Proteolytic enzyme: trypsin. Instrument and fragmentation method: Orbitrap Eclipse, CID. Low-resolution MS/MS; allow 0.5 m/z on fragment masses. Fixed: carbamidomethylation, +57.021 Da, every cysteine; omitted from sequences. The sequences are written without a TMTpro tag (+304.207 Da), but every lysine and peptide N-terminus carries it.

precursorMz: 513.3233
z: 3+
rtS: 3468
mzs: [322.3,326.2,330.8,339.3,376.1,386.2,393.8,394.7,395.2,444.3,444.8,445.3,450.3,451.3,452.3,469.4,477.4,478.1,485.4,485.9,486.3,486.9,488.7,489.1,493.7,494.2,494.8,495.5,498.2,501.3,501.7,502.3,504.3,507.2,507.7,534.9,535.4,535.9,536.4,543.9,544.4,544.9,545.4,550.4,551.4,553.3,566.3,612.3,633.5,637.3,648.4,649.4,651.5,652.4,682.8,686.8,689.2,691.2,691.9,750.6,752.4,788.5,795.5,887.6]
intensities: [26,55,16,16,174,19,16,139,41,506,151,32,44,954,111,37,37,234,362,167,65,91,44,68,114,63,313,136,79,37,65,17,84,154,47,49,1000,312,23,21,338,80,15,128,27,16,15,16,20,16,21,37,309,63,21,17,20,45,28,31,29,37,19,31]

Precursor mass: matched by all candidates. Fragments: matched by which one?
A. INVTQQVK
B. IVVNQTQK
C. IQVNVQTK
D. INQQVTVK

It's D: INQQVTVK. Number of matched b and y ions: 4 for A, 1 for B, 1 for C and 9 for D.

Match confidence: confident, 99%
Assignments:
b7-H2O^2+: 535.4
y1: 451.3
b5^2+: 444.3
b7^2+: 544.4
b6^2+: 494.8
y3: 651.5
y4^2+: 376.1
b6-H2O^2+: 485.9
b4^2+: 394.7
y2: 550.4
y1 isotope: 452.3
a2 or y6^2+: 504.3
y3 isotope: 652.4
b4: 788.5
y4: 750.6
b5: 887.6
y2 isotope: 551.4